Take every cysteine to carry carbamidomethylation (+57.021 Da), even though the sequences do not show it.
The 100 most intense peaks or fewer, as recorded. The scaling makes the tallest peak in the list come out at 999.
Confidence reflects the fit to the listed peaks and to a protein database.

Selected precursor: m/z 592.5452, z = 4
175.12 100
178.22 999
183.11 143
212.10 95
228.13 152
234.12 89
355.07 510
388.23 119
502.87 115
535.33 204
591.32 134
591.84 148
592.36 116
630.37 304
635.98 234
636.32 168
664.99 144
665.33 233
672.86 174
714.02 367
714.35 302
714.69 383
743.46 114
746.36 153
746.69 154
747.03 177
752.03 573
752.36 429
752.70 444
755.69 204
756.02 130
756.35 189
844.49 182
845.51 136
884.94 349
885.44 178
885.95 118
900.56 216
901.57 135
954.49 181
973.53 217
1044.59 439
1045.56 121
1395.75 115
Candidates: {"LNFSHGTHEYHAETIK[+114.0429]NVR": "99%"}
PTMs: a diglycine remnant of ubiquitin on K16
Chemical formula: C103H155N33O32
Precursor mass error: +0.0 ppm
Share of listed intensity explained: 56%
Bonds covered: 13 of 18
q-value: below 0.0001
Protein's organism: Homo sapiens
Measured neutral mass: 2366.152 Da
Residues whose order the peaks leave open: G6-E9, Y10-H11, N17-V18
Explained peaks: 175.12: y1, 228.13: b2, 388.23: y3, 630.37: y4, 635.98: y15 3+, 636.32: y15 3+ isotope, 664.99: y16 3+, 665.33: y16 3+ isotope, 672.86: y10 2+, 714.02: y17 3+, 714.35: y17 3+ isotope, 714.69: y17 3+ 2nd isotope, 743.46: y5, 752.03: y18 3+, 752.36: y18 3+ isotope, 752.70: y18 3+ 2nd isotope, 844.49: y6, 884.94: y14 2+, 885.44: y14 2+ isotope, 885.95: y14 2+ 2nd isotope, 973.53: y7, 1044.59: y8

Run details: The sample was sourced from Homo sapiens. Experimental condition: strain: HEK293T; material: cells; genotype: mysterin RZ finger mutant (H4509A) overexpression; extract: K-ε-GG ubiquitin remnant peptide enrichment. Peptides were produced with trypsin as the protease. The mass spectrometer used was Orbitrap Fusion Lumos, with HCD as the fragmentation method.